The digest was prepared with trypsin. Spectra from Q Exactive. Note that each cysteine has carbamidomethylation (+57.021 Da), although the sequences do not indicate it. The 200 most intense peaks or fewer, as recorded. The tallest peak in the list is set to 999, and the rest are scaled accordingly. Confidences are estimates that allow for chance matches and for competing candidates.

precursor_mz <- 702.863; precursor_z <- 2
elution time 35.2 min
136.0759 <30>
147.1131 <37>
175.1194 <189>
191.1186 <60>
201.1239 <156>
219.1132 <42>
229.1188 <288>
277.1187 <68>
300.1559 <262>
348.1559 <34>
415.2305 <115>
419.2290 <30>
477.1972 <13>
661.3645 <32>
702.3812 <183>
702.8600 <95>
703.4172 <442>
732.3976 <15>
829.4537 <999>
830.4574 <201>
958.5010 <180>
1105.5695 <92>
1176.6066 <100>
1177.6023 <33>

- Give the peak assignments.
  y1 +R at 175.1194 | y6 at 661.3645 | y7 +A at 732.3976 | y8 +P at 829.4537 | y8²⁺ at 415.2305 | y9 +E at 958.5010 | y10 +F at 1105.5695 | y11 +A at 1176.6066 | b2 +VE at 229.1188 | b3 +A at 300.1559 | a2 at 201.1239 | parent²⁺ at 702.8600 | int. AF-CO at 191.1186 | int. AF at 219.1132 | int. FE at 277.1187 | int. EAF at 348.1559 | int. EAFE at 477.1972 | y8 isotope at 830.4574 | y11 isotope at 1177.6023

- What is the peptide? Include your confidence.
  VEAFEPAGSVKDR
How sure: 99%
Alternatives: none